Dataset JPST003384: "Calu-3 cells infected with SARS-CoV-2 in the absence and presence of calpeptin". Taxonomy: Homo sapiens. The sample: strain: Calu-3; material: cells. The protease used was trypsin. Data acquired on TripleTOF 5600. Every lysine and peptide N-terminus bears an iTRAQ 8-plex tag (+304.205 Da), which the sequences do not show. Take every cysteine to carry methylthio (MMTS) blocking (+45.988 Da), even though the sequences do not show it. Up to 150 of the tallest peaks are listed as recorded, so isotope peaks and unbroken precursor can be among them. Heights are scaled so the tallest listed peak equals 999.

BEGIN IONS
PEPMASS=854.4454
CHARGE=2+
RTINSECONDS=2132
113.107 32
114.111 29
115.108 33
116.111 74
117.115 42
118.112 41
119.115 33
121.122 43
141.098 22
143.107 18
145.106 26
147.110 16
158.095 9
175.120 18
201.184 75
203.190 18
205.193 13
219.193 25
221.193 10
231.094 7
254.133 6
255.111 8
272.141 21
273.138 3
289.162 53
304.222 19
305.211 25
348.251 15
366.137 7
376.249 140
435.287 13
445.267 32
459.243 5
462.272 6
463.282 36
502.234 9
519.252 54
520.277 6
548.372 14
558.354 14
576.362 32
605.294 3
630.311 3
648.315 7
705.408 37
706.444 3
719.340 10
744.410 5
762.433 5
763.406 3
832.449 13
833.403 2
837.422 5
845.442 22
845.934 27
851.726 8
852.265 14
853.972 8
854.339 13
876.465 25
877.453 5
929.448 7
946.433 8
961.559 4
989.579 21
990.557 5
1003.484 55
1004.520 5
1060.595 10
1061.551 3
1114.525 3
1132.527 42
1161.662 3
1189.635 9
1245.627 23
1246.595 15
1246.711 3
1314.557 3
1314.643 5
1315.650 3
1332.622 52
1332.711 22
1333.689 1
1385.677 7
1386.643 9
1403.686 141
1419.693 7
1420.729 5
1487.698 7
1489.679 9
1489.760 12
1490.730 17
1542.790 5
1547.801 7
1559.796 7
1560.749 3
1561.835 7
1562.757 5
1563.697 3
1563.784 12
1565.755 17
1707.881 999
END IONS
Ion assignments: 175.120 y(1), 289.162 y(2), 519.252 y(4), 719.340 y(6), 1003.484 y(9), 502.234 y(9)(2+), 1132.527 y(10), 1245.627 y(11), 1332.622 y(12), 376.249 b(1), 463.282 b(2), 576.362 b(3), 705.408 b(4), 762.433 b(5), 876.465 b(6), 1060.595 b(8), 1189.635 b(9), 158.095 y(1)-NH3, 929.448 y(8)-NH3, 1114.525 y(10)-H2O, 1314.643 y(12)-H2O, 445.267 b(2)-H2O, 558.354 b(3)-H2O, 744.410 b(5)-H2O, 348.251 a(1), 435.287 a(2), 548.372 a(3), 845.442 parent-H2O(2+), 845.934 parent-NH3(2+), 1707.881 parent, 305.211 tag ion, 113.107 reporter ion, 114.111 reporter ion, 115.108 reporter ion, 116.111 reporter ion, 117.115 reporter ion, 118.112 reporter ion, 119.115 reporter ion, 121.122 reporter ion, 1315.650 y(12)-H2O 13C
Top hit: ASLEGNLAETENR
Estimated confidence: very high, 99%
Modified residues: only the fixed ones | Chemical formula: C63[13C]7H118N21[15N]O27 | Theoretical neutral mass: 1706.8742 Da | Precursor mass error: +1.2 ppm | Explained intensity: 73% | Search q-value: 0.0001 | Protein match: Keratin, type I cytoskeletal 17 (KRT17, Q04695) | Location: 322-334 | Species: Homo sapiens | Neutral mass: 1706.876 Da | Order not fixed by the main ion series: T10-E11